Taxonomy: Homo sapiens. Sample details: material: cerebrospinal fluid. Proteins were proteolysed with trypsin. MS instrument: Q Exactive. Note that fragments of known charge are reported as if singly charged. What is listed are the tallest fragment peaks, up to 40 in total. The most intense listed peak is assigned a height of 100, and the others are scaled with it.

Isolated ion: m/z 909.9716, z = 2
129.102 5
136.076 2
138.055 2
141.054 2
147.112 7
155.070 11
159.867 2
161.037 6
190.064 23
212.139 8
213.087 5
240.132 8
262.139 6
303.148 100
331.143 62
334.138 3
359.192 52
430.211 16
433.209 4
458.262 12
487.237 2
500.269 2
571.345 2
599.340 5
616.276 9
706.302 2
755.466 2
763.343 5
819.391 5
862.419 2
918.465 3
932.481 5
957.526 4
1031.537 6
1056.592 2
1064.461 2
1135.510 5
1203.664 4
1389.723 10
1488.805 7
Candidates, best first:
  (+57.02)-C(+57.02)LVGEFVSDALLVPDK 65%
Peak identities: 129.102 y1-H2O, 147.112 y1, 190.064 a1, 213.087 internal PD, 262.139 y2, 303.148 a2, 331.143 b2, 334.138 internal GEF, 359.192 y3, 430.211 b3, 433.209 internal VGEF, 458.262 y4, 487.237 b4, 571.345 y5, 616.276 b5, 755.466 y7, 763.343 b6, 862.419 b7, 957.526 y9, 1056.592 y10, 1064.461 b9, 1135.510 b10, 1203.664 y11, 1389.723 y13, 1488.805 y14